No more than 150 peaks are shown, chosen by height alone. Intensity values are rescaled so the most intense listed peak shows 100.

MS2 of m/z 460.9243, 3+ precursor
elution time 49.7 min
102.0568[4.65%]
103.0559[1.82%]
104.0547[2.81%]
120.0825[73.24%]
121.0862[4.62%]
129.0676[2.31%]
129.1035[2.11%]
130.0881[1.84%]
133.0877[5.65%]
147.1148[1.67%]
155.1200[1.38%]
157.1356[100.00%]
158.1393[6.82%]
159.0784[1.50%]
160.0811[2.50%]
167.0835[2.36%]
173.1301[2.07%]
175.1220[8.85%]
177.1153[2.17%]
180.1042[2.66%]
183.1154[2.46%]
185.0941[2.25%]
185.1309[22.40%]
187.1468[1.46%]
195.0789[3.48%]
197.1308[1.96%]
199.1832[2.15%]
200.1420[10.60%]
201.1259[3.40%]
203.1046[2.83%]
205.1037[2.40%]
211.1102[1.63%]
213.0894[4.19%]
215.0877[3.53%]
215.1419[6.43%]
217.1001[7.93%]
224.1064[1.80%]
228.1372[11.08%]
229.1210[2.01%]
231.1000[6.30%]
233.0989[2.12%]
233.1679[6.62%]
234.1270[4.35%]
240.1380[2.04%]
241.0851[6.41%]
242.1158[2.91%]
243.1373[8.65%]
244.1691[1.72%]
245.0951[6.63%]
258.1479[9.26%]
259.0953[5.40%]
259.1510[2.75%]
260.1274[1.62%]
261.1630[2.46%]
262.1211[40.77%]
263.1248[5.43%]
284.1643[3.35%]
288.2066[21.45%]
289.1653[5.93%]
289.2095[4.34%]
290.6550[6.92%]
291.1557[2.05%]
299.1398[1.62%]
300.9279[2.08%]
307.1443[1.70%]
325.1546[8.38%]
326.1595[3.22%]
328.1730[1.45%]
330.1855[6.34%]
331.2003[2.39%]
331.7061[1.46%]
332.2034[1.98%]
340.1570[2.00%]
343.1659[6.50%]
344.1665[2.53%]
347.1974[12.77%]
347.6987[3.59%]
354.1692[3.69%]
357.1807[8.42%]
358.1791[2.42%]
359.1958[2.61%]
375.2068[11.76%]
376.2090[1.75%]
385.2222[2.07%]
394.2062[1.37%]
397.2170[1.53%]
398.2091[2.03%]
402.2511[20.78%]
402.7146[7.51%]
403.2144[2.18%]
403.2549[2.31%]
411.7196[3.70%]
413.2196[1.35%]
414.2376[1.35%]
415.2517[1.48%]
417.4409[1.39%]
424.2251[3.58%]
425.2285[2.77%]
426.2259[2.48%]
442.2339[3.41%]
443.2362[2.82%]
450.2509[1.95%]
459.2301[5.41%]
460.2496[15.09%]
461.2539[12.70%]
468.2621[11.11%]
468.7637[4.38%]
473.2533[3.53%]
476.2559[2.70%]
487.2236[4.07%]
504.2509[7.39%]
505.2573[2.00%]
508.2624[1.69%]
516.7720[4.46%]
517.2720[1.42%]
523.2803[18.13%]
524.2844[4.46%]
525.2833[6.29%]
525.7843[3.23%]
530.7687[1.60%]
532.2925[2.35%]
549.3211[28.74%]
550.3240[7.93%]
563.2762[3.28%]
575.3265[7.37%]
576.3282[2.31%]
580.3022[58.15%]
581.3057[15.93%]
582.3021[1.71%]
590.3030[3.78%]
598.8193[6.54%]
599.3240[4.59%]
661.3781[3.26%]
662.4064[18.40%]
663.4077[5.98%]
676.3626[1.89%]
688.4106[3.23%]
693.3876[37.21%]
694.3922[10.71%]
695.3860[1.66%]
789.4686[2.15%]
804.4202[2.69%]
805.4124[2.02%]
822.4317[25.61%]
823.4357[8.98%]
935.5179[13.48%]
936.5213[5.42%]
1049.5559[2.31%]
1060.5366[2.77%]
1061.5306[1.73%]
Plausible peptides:
* AIFNLEIGPHNR | 99%
Chemical formula: C62H97N19O17
Theoretical neutral mass: 1379.7310 Da
Share of listed intensity explained: 63%
Bond coverage: 10 of 11
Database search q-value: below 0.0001
Interpreted peaks:
102.0568: E immonium
120.0825: F immonium
121.0862: F immonium 13C
157.1356: a2
158.1393: a2 13C
175.1220: y1
185.1309: b2
200.1420: internal NL-CO
205.1037: y3-NH3++
215.1419: internal LE-CO
228.1372: internal NL
233.1679: internal IF-CO
234.1270: internal FN-CO
243.1373: internal LE
261.1630: internal IF
262.1211: internal FN
263.1248: internal FN 13C
289.1653: y2
290.6550: y5++
291.1557: y5++ 13C
347.1974: y6++
347.6987: y6++ 13C
357.1807: internal NLE
375.2068: internal IFN
376.2090: internal IFN 13C
402.7146: y7-H2O++
403.2144: y7-H2O++ 13C
411.7196: y7++
426.2259: y3
468.2621: y8++
468.7637: y8++ 13C
504.2509: internal FNLE
505.2573: internal FNLE 13C
516.7720: y9-NH3++
517.2720: y9-NH3++ 13C
523.2803: y4
524.2844: y4 13C
525.2833: y9++
525.7843: y9++ 13C
563.2762: y5-NH3
580.3022: y5
581.3057: y5 13C
590.3030: y10-NH3++
598.8193: y10++
599.3240: y10++ 13C
676.3626: y6-NH3
693.3876: y6
694.3922: y6 13C
804.4202: y7-H2O
805.4124: y7-NH3
822.4317: y7
823.4357: y7 13C
935.5179: y8
936.5213: y8 13C
1049.5559: y9

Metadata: Sample conditions: material: bacterial cells; medium: meat simulation medium; time: exponential growth phase. The protease used was trypsin. MS/MS on Q Exactive HF-X, fragmentation by HCD.